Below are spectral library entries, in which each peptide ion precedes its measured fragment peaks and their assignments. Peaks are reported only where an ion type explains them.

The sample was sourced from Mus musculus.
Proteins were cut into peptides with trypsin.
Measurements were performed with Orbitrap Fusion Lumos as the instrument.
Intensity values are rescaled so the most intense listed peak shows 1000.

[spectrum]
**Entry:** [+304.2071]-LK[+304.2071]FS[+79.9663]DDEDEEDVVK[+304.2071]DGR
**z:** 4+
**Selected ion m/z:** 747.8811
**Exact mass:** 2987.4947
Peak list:
- 232.140	1000 y2
- 305.214	397 tag ion
- 977.606	342 y6
- 418.298	314 b1
- 1350.718	227 y9
- 175.119	198 y1
- 1913.925	142 b11-H3PO4
- 390.303	137 a1
- 1296.743	104 b6-H3PO4
- 1540.814	93 b8-H3PO4
- 850.600	77 b2
- 158.092	74 y1-NH3
- 347.167	70 y3
- 779.469	67 y4
- 1594.784	66 y11
- 591.362	63 b5-H3PO4^2
- 855.410	63 y12^2
- 878.537	62 y5
- 215.114	62 y2-NH3
- 120.081	62 imm. F
Confidence: confident

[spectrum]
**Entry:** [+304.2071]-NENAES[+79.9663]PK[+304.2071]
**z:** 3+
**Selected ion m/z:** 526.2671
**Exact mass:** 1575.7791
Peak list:
- 548.372	1000 y2
- 451.319	834 y1
- 548.299	579 b2
- 419.257	373 b1
- 733.379	278 b4
- 305.214	246 tag ion
- 746.435	184 y4-H3PO4
- 931.441	141 b6-H3PO4
- 705.384	115 a4
- 634.347	115 a3
- 617.393	96 y3-H3PO4
- 309.200	95 y3-H3PO4^2
- 520.304	89 a2
- 862.422	66 b5
- 645.317	48 b3-NH3
Confidence: confident